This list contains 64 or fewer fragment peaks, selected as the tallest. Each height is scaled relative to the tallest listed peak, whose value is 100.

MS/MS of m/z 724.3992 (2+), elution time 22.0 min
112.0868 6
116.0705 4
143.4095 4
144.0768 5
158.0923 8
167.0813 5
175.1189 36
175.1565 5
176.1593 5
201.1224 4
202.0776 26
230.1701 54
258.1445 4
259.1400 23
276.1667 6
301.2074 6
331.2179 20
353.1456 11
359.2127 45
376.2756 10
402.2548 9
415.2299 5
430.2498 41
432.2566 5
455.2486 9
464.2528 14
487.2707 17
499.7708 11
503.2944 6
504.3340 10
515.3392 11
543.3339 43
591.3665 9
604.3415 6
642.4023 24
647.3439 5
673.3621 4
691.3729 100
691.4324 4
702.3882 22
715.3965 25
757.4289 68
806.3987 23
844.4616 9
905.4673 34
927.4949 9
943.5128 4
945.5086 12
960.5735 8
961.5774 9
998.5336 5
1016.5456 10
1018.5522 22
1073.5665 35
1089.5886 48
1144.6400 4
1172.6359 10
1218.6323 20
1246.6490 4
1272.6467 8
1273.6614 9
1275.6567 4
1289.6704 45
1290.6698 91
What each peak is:
immonium R-NH3	112.0868
y1-NH3	158.0923
y1	175.1189
int. VT	201.1224
intact tag	230.1701
int. GVT	258.1445
y2-NH3	259.1400
y2	276.1667
a1	331.2179
b1	359.2127
a2	402.2548
y4-NH3	415.2299
b2	430.2498
y4	432.2566
y5	503.2944
a3	515.3392
b3	543.3339
y6	604.3415
b4	642.4023
y7-H2O	673.3621
y7	691.3729
p-H2O++	715.3965
b5	757.4289
y8	806.3987
b6	844.4616
y9	905.4673
b7-H2O	927.4949
b7	945.5086
b8-H2O	998.5336
b8	1016.5456
y10	1018.5522
b9	1073.5665
y11	1089.5886
a10	1144.6400
b10	1172.6359
Proposed peptides: {"(tmt)-EAIVDSTAGVTR": "99%"}
Modified residues: a TMT 6/10/11-plex tag on the N-terminus
Chemical formula: C58[13C]4H107N16[15N]O22
Calculated monoisotopic mass: 1446.7881 Da
Mass error: -2.9 ppm
Explained intensity: 67%
Backbone bonds with an ion: 11 of 11
Observed mass: 1446.784 Da

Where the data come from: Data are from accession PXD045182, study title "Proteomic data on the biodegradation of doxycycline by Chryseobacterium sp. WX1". The sample derives from Chryseobacterium sp. P567. Sample conditions: strain: WX1; material: cells; time: 24 h; medium: doxycycline degradation medium. The proteins had been digested by trypsin. Data were collected with HCD fragmentation on Orbitrap Exploris 480.